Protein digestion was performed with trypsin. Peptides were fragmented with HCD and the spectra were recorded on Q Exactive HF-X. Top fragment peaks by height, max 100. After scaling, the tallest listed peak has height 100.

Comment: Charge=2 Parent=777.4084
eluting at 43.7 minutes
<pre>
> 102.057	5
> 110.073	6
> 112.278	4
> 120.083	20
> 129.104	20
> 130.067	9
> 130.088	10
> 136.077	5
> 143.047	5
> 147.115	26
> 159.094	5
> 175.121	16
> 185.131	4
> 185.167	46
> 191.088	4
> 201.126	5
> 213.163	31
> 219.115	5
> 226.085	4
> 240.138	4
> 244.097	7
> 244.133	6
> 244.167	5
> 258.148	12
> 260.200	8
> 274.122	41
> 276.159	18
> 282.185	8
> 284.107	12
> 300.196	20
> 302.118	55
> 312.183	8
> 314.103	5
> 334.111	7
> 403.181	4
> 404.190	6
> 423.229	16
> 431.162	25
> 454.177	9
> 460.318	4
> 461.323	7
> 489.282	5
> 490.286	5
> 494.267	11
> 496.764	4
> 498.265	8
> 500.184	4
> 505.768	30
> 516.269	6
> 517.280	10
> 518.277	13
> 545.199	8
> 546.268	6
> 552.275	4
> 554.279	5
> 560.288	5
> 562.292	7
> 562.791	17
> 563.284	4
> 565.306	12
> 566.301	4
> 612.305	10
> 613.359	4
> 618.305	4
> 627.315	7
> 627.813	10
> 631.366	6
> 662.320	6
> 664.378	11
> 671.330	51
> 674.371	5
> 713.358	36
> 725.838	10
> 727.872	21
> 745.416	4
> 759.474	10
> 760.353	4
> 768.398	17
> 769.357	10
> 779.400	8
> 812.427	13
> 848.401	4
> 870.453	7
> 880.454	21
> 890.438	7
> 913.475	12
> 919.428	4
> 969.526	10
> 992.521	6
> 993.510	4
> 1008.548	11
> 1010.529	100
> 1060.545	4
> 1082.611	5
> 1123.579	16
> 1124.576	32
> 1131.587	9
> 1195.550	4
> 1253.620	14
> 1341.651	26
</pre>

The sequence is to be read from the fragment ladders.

Charge 2+ and m/z 777.4084 put the neutral mass of the precursor at 1552.802 Da.

y ions in order from the C-terminus, measured from water plus a proton (19.018):
y1 147.115: +128.097 = K
y2 276.159: +129.044 = E
y3 423.229: +147.070 = F
y4 494.267: +71.038 = A
y5 565.306: +71.039 = A
y6 664.378: +99.072 = V
y7 779.400: +115.022 = D
y8 880.454: +101.054 = T
y9 1008.548: +128.094 = K
y10 1123.579: +115.031 = D
y12 1341.651: +218.072 = possibly A + M(+15.99), or M + S
From the last y ion to the intact peptide (MH+): 212.16 = possibly L/I + V

b series read N-terminus first; origin at a proton (1.007):
b2 213.163: +212.156 = possibly L/I + V
b3 300.196: +87.033 = S
b5 546.268: +246.072 = possibly D + M
b? 890.438: +344.170 = a gap, not read here
b? 1060.545: +170.107 = possibly A + V, or G + L/I
b? 1131.587: +71.042 = A
Difference between MH+ less water and the last b ion: 404.21 = a gap, not read here

Between the cleavages of b 300.196 and y 1123.579, by the precursor mass: 131.04 = M

The steps fix [212.156 Da]SMDKTDVAAFEK, where a mass stands for residues that they leave open.

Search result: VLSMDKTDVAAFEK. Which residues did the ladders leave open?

212.156: VL, 212.152 by calculation
Whole peptide: calculated 1552.781 Da, measured 1552.802.

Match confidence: high, 99%
Annotated peaks:
ion	m/z
E immonium	102.057
F immonium	120.083
y1-H2O	129.104
y1-NH3	130.088
y1	147.115
a2	185.167
b2	213.163
y2-H2O	258.148
y2	276.159
b3-H2O	282.185
b3	300.196
internal SMD	334.111
y3	423.229
y4	494.267
b5	546.268
y10++	562.292
y5	565.306
b11++	566.301
y11++	627.813
y12-H2O++	662.320
y6	664.378
y12++	671.330
y13++	727.872
precursor-H2O++	768.398
y7	779.400
y8	880.454
b8	890.438
y9	1008.548
b10	1060.545
y10	1123.579
b11	1131.587
y12	1341.651
Likely co-fragmented peptide: DWENPTVTNWHR/2 at m/z 777.87, with y1 175.121, b2 302.118, y2 312.183, b3 431.162, y3 498.265, y4 612.305, y5 713.358, y6 812.427, y7 913.475, y8 1010.529, y9 1124.576, y10 1253.620